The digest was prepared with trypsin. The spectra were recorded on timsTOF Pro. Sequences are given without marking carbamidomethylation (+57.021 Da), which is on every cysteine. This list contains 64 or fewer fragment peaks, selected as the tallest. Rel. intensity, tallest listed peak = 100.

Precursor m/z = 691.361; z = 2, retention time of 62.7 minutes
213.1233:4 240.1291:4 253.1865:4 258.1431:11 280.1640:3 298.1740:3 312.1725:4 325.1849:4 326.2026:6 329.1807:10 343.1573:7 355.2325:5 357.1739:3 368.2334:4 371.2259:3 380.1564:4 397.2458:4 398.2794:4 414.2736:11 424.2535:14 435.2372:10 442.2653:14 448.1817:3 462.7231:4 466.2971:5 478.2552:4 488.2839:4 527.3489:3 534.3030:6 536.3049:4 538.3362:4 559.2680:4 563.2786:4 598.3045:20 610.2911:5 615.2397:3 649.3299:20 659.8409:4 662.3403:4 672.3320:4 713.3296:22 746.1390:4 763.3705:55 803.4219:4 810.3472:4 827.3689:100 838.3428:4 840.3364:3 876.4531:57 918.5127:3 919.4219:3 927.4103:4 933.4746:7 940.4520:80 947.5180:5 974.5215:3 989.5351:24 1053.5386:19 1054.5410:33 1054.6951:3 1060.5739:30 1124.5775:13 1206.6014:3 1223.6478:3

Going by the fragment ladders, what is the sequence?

The precursor m/z of 691.361 at charge 2+ translates to a neutral mass of 1380.707 Da.

y series from the C-terminal end, starting value H2O + H+ (19.018):
y 435.2372: +416.2194 = a stretch that the mass alone does not identify
y 598.3045: +163.0673 = Y
y 713.3296: +115.0251 = D
y 827.3689: +114.0393 = N
y 940.4520: +113.0831 = L/I
y 1053.5386: +113.0866 = L/I
y 1124.5775: +71.0389 = A
y 1223.6478: +99.0703 = V
Between the last y ion and the whole peptide (MH+): 158.07 = a gap that could be A + S, or G + T

Take a proton (1.007) as the start and read the b series from the N-terminus:
b 258.1431: +257.1358 = a gap that could be A + W, or E + K, or R + T
b 329.1807: +71.0376 = A
b 442.2653: +113.0846 = L/I
b 1060.5739: +618.3086 = a stretch that the mass alone does not identify
What is left from the last b ion to MH+ less water: 303.13 = a gap that could be M(+15.99) + R

b 1060.5739 plus y 435.2372 differs from the neutral mass plus two protons by 113.09 = L/I

Together the steps give [158.07 Da]VALLNDYL[303.13 Da], with each open stretch written as its mass. L = Leu or Ile.

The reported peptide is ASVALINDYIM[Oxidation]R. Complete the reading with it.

The gap of 158.07 is AS, calculated 158.069.
The gap of 303.13 is M[Oxidation]R, calculated 303.137.
Total: 1380.707 Da calculated, 1380.707 Da from the precursor.

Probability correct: 99%
Annotated peaks: b3 258.14; b4 329.18; internal SVAL 371.23; a5 414.27; b5-H2O 424.25; y3 435.24; b5 442.27; y4-CH4SO 534.30; y4 598.30; y5-CH4SO 649.33; y5 713.33; y6-CH4SO 763.37; y6-NH3 810.35; y6 827.37; y7-CH4SO 876.45; y7 940.45; y8-CH4SO 989.54; y8 1053.54; b10 1060.57; y9 1124.58; y10-NH3 1206.60; y10 1223.65